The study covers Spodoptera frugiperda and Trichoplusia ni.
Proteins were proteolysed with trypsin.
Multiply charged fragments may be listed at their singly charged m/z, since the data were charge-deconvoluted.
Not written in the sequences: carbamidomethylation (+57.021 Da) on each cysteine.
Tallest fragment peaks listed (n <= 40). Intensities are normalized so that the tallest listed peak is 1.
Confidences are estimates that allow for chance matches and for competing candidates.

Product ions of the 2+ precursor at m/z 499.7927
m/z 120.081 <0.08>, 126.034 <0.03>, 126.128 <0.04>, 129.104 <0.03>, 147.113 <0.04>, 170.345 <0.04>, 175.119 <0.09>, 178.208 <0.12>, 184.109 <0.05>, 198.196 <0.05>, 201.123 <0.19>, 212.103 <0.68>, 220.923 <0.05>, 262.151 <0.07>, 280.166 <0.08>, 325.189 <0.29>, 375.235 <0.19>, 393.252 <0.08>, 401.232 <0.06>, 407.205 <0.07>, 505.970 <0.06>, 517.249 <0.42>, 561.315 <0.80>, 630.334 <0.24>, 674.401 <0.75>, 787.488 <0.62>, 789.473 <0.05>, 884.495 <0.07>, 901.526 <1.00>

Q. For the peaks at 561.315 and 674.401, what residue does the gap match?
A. The separation is 113.086, consistent with leucine or isoleucine (L/I) at residue mass 113.084.

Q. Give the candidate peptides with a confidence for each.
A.
1. PNILWISR (high)

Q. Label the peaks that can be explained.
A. y1 = 175.119; a2 = 184.109; int. IS = 201.123; b2 = 212.103; y2 = 262.151; b3 = 325.189; y3 = 375.235; y4 = 561.315; y5 = 674.401; y6 = 787.488; y7-NH3 = 884.495; y7 = 901.526

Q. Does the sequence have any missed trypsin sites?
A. It has none.